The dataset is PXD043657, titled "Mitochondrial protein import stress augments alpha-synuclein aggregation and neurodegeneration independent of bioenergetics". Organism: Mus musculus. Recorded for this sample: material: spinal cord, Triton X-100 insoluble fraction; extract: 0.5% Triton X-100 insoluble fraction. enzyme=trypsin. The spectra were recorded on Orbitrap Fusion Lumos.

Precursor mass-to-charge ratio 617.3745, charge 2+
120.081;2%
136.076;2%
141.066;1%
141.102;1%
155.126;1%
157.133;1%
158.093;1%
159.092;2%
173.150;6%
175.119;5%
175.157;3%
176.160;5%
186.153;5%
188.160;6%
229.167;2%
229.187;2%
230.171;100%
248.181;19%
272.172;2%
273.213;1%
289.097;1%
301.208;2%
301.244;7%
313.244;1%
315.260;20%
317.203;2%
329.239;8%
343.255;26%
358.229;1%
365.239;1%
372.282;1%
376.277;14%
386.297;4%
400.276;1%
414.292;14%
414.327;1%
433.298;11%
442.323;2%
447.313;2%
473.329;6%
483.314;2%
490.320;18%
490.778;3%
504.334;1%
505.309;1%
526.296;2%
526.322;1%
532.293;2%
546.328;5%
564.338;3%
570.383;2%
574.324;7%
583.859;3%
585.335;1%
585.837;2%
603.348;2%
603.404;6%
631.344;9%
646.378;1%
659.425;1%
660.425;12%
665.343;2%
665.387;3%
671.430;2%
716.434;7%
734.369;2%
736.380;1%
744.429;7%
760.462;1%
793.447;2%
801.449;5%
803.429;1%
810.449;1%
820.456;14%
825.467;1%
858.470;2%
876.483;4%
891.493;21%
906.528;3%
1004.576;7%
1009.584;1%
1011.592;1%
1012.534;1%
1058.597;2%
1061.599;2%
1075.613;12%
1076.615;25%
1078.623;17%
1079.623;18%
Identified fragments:
376.28 → y1
433.30 → y2
490.32 → y3
603.40 → y4
660.43 → y5
820.46 → y6
891.49 → y7
343.26 → b1
414.29 → b2
574.32 → b3
631.34 → b4
744.43 → b5
801.45 → b6
858.47 → b7
803.43 → y6-NH3
315.26 → a1
386.30 → a2
546.33 → a3
603.35 → a4
716.43 → a5
289.10 → internal AC(cam)G
230.17 → whole tag
Ranking:
1. (tmt)-LAC(cam)GLGGK(tmt) [0.99]
Share of listed intensity explained: 56%
Bonds covered: 7 of 7
From protein: Ran-binding protein 6 (Ranbp6, Q8BIV3)
Position in protein: 354-361
Taxon: Mus musculus
Measured neutral mass: 1232.734 Da
Order not fixed by the main ion series: none